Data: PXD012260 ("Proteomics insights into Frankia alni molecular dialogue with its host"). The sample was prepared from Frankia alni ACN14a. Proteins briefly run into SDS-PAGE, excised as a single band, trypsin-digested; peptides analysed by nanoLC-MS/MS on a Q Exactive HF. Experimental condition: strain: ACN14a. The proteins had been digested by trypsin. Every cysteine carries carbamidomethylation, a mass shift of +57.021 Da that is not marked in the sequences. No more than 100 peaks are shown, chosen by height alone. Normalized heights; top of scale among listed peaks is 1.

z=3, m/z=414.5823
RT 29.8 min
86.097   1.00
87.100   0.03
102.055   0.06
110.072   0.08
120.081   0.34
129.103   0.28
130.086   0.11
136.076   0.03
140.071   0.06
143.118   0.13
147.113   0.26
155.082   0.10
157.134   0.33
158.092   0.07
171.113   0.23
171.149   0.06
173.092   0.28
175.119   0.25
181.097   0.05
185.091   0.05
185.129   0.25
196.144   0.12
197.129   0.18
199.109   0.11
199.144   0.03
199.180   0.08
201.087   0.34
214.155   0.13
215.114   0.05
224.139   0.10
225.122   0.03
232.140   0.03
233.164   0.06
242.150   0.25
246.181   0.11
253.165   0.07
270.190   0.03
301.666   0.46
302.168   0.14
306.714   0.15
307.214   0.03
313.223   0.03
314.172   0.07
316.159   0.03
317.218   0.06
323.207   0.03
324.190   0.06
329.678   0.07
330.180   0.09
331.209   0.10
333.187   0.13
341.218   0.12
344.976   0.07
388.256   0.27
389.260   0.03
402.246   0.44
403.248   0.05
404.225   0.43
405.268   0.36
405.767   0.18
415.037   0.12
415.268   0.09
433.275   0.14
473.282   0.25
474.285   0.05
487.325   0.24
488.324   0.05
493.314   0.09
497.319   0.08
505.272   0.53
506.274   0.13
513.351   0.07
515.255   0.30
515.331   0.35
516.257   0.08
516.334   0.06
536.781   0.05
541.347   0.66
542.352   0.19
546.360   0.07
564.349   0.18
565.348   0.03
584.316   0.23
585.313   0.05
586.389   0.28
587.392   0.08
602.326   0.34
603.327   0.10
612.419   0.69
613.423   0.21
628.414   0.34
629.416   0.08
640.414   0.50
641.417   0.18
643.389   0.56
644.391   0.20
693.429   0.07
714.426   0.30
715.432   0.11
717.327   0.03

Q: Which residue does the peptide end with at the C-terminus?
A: It is arginine (R).

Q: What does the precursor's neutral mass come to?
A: 1240.725 Da, where the mass equals 3 times (m/z − 1.00728).

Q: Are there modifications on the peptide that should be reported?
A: The answer is no.

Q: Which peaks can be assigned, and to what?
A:
  175.119 y1 +R
  232.140 y2 +G
  333.187 y3 +T
  404.225 y4 +A
  505.272 y5 +T
  602.326 y6 +P
  301.666 y6++
  270.190 b2 +LR
  541.347 b5 +LTG
  640.414 b6 +V
  158.092 y1-NH3
  215.114 y2-NH3
  316.159 y3-NH3
  584.316 y6-H2O
  253.165 b2-NH3
  513.351 a5
  612.419 a6
  86.097 imm L/I
  87.100 imm L/I isotope
  302.168 y6++ isotope
  506.274 y5 isotope
  542.352 b5 isotope
  603.327 y6 isotope
  613.423 a6 isotope
  641.417 b6 isotope

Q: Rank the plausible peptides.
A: LRLTGVPTATGR
Assignment confidence: confident
Could also be: none close
Likely interfering peptide: QLVVAAVK (2+, m/z 414.27): y1 147.113, b2 242.150, y2 246.181, y3 317.218, b3 341.218, y4 388.256, y5 487.325, y6 586.389